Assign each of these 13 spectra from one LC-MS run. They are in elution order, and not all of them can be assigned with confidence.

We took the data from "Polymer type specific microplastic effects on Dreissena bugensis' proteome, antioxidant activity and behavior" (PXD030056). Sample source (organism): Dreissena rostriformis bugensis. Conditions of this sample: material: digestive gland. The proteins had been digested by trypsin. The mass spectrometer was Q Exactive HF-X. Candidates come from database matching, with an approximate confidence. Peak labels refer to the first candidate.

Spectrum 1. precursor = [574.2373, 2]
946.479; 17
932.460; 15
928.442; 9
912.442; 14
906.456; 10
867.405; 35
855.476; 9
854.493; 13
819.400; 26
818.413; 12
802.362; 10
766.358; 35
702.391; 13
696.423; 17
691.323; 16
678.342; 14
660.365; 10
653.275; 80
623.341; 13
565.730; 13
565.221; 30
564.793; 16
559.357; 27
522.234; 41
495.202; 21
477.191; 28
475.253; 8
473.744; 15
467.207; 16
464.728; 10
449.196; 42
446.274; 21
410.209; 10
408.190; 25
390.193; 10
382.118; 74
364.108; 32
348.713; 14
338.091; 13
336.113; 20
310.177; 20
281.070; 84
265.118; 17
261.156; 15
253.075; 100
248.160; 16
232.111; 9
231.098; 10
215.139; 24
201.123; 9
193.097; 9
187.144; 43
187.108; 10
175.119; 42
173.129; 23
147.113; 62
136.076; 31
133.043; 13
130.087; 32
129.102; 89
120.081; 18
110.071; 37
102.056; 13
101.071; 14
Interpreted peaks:
a2	253.08
y1-H2O	129.10
b2	281.07
y5	653.28
b3	382.12
y1	147.11
int. TI-CO	187.14
y4	522.23
immonium H	110.07
y6	766.36
y7	867.41
b3-H2O	364.11
y1-NH3	130.09
b4-H2O	477.19
y3	408.19
int. TI	215.14
b4	495.20
a4	467.21
y2	248.16
immonium C(cam)	133.04
precursor-NH3^2	565.73
Ranking:
  C[Pyro-carbamidomethyl]HTIMNC[Carbamidomethyl]TK - 0.75
  something unlisted - 0.25

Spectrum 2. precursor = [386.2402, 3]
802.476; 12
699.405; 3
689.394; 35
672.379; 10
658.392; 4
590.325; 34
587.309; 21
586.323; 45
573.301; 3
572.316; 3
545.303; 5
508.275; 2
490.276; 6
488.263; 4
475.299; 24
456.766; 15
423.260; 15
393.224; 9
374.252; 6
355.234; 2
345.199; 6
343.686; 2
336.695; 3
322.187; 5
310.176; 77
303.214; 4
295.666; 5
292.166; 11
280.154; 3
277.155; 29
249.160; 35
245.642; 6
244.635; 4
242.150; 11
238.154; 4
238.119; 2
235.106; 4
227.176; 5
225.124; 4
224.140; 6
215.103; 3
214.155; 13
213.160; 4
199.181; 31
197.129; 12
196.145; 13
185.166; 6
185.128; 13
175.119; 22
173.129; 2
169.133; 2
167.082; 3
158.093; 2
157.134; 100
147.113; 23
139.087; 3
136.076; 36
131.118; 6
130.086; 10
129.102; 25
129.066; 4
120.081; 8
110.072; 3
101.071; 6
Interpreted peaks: -
Ranking: no confident match

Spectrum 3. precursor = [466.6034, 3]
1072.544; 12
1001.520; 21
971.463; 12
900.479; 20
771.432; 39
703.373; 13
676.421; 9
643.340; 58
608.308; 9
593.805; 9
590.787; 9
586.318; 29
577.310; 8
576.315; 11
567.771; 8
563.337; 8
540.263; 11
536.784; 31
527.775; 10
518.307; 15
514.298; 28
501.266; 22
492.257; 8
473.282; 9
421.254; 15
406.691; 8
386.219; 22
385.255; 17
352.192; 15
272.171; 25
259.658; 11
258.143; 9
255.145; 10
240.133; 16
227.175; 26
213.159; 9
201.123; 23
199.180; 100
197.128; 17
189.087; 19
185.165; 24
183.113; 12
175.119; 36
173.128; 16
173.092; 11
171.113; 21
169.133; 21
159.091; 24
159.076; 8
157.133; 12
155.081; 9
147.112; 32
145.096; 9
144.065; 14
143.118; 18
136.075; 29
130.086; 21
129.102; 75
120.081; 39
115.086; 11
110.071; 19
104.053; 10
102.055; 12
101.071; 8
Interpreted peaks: -
Ranking: unidentified

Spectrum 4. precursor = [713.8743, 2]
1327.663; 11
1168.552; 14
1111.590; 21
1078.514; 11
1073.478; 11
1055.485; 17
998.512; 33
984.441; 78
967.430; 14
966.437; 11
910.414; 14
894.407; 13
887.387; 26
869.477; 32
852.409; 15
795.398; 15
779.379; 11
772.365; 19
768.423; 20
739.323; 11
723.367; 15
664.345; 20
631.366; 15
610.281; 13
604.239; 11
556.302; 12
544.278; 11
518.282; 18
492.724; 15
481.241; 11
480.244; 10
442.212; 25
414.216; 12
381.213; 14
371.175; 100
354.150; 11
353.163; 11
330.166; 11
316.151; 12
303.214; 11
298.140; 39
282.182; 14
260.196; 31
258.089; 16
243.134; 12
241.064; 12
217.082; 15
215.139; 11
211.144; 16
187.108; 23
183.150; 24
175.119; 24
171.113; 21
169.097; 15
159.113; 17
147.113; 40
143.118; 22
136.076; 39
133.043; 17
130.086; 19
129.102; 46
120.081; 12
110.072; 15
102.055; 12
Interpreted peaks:
y1-H2O	129.10
y1	147.11
b3-H2O	298.14
y8	998.51
y2	260.20
b2	187.11
y9	1111.59
y11^2	664.35
y6	768.42
y1-NH3	130.09
y4	518.28
a2	159.11
b2-H2O	169.10
immonium H	110.07
y5	631.37
b3	316.15
y9^2	556.30
immonium E	102.06
y11	1327.66
int. LE[Methyl]SH	481.24
int. SEL	330.17
Ranking:
  VSELE[Methyl]SHIEELK - 0.45
  something unlisted - 0.55

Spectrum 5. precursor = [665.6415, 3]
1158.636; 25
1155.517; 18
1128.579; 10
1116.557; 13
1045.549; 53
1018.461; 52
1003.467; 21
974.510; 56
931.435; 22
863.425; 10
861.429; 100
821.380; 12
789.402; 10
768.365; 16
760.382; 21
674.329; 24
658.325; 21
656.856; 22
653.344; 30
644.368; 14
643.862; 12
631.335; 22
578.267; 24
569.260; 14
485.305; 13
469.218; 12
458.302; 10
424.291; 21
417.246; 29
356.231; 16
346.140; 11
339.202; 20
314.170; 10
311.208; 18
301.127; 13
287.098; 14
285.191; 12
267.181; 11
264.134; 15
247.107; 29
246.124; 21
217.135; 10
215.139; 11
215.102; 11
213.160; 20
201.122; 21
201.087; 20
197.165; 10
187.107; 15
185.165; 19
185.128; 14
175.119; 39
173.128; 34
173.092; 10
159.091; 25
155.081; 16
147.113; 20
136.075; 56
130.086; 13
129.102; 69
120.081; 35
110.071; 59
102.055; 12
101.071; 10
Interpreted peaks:
immonium H	110.07
immonium Y	136.08
y8	1018.46
y1	175.12
y5	653.34
y9^2	578.27
y7	931.44
b6-H2O	658.33
y9	1155.52
y6	768.37
a2	264.13
y9-H2O^2	569.26
b7-H2O	821.38
y3	469.22
immonium E	102.06
b3-NH3	346.14
a1	101.07
int. AEL	314.17
Ranking:
  QYAELAYHSYDAIYMR at M+1 - 0.90
Modifications: none; Elemental formula: C91H128N22O27S; Cleavages seen: 7 of 15; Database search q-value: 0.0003; Order not shown by the fragments: Q1-Y7, A12-I13, Y14-M15

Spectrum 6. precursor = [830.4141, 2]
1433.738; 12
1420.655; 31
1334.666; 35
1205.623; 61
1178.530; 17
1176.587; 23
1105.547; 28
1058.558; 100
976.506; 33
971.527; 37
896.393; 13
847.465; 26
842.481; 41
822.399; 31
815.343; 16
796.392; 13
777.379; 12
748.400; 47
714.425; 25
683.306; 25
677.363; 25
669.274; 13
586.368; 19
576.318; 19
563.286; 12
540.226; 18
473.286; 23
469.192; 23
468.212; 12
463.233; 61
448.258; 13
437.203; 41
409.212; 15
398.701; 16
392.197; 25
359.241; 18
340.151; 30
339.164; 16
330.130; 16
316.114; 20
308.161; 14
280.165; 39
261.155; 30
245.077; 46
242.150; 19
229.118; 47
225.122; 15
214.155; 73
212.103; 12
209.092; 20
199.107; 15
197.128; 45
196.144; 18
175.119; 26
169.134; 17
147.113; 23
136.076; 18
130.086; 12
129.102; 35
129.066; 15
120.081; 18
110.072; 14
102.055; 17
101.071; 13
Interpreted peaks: -
Ranking: unassigned

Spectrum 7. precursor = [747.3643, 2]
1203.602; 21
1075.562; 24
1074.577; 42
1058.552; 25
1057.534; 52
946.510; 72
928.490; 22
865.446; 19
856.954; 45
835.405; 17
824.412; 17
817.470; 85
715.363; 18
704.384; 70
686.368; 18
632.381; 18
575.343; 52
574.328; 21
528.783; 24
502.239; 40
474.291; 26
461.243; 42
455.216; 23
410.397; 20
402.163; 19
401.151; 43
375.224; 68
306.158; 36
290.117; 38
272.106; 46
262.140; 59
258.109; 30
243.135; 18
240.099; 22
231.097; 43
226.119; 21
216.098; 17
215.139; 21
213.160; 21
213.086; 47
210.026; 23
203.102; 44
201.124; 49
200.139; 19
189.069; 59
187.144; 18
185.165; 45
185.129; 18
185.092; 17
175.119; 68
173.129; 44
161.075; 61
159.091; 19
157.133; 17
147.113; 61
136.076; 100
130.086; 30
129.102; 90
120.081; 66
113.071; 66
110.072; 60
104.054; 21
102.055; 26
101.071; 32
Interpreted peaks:
y1-H2O	129.10
y7	817.47
y8	946.51
y6	704.38
y3	375.22
y1	147.11
a2	161.08
y2	262.14
b2	189.07
y9-NH3	1057.53
y5	575.34
int. TV	201.12
int. TE-H2O	213.09
b3-H2O	272.11
int. VL-CO	185.17
int. TV-CO	173.13
int. TE-CO	203.10
int. TE	231.10
b4-H2O	401.15
y9	1074.58
b3	290.12
immonium Q	101.07
int. EQ	258.11
y1-NH3	130.09
immonium E	102.06
y4	474.29
y9-H2O^2	528.78
int. EQ-H2O	240.10
y8-H2O	928.49
y10	1203.60
int. EI-CO	215.14
int. VL	213.16
immonium M	104.05
int. EI	243.14
y6-H2O	686.37
Ranking:
  GMTEQEIETVLDK at M+1 - 0.99
Modifications: none; Elemental formula: C62H105N15O25S; Cleavages seen: 11 of 12; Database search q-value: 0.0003; Order not shown by the fragments: G1-M2

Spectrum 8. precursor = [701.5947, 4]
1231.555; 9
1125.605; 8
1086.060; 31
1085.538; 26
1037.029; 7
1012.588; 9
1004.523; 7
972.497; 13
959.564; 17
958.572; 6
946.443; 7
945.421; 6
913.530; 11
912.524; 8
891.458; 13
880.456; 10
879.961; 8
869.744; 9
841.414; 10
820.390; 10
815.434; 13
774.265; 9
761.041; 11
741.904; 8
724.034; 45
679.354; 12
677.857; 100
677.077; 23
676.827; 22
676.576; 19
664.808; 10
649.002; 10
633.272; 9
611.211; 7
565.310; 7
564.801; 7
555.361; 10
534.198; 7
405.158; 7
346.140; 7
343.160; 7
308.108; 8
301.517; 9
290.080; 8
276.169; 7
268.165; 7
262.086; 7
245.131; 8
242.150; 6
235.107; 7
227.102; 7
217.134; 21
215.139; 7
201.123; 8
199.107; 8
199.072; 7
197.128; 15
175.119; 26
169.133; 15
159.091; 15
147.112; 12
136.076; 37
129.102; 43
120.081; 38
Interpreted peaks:
y12^2	677.86
y20^3	724.03
immonium F	120.08
y20^2	1085.54
y1	175.12
y24^4 M+2	677.08
y24^4 M+1	676.83
y24^4	676.58
a2	169.13
b2	197.13
y14^2	815.43
y18^2	972.50
y15^2 M+1	880.46
y22^3	820.39
b5	633.27
y15^2	879.96
y13^2	741.90
int. PFC[Carbamidomethyl]E	534.20
y19^2	1037.03
int. PFC[Carbamidomethyl]	405.16
y10^2	564.80
Ranking:
  VPFC[Carbamidomethyl]EPEGGAEFKPENLGEVLRGDR at M+1 - 0.90
Modifications: carbamidomethylation on C4; Elemental formula: C122H188N34O40S; Cleavages seen: 12 of 24; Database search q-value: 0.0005; Order not shown by the fragments: C4-E5, G8-A10, P14-E15, N16-D24

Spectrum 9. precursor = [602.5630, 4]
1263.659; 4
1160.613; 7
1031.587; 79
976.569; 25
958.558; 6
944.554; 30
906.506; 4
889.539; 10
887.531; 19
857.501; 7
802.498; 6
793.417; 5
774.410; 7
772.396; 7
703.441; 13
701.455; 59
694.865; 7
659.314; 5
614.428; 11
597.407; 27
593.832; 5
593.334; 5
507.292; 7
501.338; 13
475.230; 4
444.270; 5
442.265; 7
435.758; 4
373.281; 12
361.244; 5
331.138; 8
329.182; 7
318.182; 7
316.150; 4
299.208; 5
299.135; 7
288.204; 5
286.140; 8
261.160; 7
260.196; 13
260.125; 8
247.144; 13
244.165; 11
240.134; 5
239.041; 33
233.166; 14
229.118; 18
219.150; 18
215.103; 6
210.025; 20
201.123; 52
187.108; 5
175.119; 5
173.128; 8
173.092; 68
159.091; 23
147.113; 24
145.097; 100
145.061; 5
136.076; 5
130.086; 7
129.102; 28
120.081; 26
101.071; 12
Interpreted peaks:
y5	597.41
y1	175.12
y2	288.20
y5^2	299.21
Ranking:
  GGSGNIEDDLHDLSAAEKPLVLR at M+1 - 0.50
  something unlisted - 0.50

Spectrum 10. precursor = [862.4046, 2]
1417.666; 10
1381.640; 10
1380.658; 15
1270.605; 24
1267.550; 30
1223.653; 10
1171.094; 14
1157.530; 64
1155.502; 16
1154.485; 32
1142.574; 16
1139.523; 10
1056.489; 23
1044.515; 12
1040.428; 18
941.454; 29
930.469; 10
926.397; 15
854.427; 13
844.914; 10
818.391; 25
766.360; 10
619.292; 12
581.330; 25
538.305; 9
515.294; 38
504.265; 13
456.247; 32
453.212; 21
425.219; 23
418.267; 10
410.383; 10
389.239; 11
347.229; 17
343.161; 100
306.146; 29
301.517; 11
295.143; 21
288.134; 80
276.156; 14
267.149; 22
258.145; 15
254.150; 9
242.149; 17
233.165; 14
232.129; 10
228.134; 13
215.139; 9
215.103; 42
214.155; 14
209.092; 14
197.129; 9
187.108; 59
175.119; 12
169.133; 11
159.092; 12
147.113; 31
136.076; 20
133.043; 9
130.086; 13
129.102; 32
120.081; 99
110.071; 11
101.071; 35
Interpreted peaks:
b3	343.16
immonium F	120.08
a2	187.11
b2	215.10
immonium Q	101.07
b4	456.25
y9	1154.49
y1-H2O	129.10
y1	147.11
y10	1267.55
y8	1040.43
y7	926.40
y11	1380.66
y2-H2O	258.15
y2	276.16
y4	504.27
y1-NH3	130.09
y5	619.29
y3	389.24
y6	766.36
immonium C(cam)	133.04
Ranking:
  DVQLLNNC[Carbamidomethyl]FDDIEK at M+1 - 0.99
Modifications: carbamidomethylation on C8; Elemental formula: C73H115N19O27S; Cleavages seen: 12 of 13; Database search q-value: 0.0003; Order not shown by the fragments: D1-V2

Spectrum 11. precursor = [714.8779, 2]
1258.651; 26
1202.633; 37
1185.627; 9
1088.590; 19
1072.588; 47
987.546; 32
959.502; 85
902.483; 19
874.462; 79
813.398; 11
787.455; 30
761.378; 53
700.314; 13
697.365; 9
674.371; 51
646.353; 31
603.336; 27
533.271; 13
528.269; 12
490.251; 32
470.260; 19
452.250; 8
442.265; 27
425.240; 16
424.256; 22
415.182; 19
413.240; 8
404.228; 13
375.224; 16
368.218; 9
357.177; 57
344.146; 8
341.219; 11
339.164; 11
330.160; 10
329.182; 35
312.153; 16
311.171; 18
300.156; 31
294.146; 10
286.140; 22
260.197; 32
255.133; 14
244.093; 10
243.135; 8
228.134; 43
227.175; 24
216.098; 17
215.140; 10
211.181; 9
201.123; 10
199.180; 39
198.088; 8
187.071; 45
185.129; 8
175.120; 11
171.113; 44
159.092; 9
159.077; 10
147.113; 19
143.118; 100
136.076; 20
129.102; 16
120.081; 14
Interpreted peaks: -
Ranking: no confident match

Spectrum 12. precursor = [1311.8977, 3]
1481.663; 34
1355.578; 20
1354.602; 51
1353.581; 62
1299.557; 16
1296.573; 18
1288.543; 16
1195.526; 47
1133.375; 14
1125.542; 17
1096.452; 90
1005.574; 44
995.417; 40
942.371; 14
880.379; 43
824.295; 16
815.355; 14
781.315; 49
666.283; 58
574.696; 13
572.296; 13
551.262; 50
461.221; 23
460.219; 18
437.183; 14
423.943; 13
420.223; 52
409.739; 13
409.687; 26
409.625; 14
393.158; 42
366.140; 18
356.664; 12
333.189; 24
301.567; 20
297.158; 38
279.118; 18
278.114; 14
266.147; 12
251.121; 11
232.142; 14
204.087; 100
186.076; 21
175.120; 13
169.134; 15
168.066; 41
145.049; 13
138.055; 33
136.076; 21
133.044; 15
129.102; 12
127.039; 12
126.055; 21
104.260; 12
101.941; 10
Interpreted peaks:
y10	1096.45
y13	1353.58
b5	666.28
y4	420.22
y5	551.26
y7	781.32
y11	1195.53
y8	880.38
b3	393.16
y9	995.42
y15	1481.66
y3	333.19
immonium Y	136.08
y12	1296.57
b2	279.12
immonium C(cam)	133.04
int. GYG	278.11
y2	232.14
y1	175.12
a2	251.12
Ranking:
  FMNIC[Carbamidomethyl]FC[Carbamidomethyl]C[Carbamidomethyl]PVLQGYGLTETC[Carbamidomethyl]GAGTVTDVDDMSTGR at M+1 - 0.90
Modifications: carbamidomethylation on C5, carbamidomethylation on C7, carbamidomethylation on C8 and carbamidomethylation on C20; Elemental formula: C163H254N44O57S6; Cleavages seen: 16 of 34; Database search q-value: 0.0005; Order not shown by the fragments: F1-M2, I4-C5, F6-C20, G21-A22

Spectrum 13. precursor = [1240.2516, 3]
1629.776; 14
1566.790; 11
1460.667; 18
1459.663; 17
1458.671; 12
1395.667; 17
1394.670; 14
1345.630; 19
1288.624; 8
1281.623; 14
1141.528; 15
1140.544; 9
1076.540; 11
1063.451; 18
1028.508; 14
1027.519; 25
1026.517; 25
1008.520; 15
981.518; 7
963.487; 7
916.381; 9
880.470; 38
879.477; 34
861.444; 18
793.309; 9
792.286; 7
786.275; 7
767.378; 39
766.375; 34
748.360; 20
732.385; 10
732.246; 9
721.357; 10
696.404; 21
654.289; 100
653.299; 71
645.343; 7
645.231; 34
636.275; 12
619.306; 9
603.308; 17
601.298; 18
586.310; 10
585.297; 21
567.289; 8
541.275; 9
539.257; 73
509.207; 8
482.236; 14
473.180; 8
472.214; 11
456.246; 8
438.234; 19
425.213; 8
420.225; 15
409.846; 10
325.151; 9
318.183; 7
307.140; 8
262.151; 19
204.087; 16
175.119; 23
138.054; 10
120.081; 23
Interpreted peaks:
y6	654.29
y5	539.26
y7	767.38
y8	880.47
int. PSC[Carbamidomethyl]QGD	645.23
b8	879.48
b7	766.38
b9 M+1	1027.52
b9	1026.52
immonium F	120.08
y1	175.12
b6-H2O	585.30
b7-H2O	748.36
y12	1345.63
y2	262.15
y13 M+1	1460.67
b8-H2O	861.44
b6	603.31
y13	1459.66
y13-CH4SO	1395.67
y10	1141.53
b9-H2O	1008.52
y15	1629.78
y4	482.24
y12-CH4SO	1281.62
y6-H2O	636.28
b5-H2O	472.21
y3	425.21
int. PSC[Carbamidomethyl]Q	473.18
y11	1288.62
int. LFG	318.18
y9-CH4SO	963.49
Ranking:
  FSGPTLYIFPSC[Carbamidomethyl]QGDSALFGINGFNM[Oxidation]LIN[Deamidated]GGYSR at M+1 - 0.90
Modifications: carbamidomethylation on C12, oxidation on M26 and deamidation on N29; Elemental formula: C168H245N41O51S2; Cleavages seen: 17 of 33; Order not shown by the fragments: F1-L6, P10-F19, G20-I21, N25-M26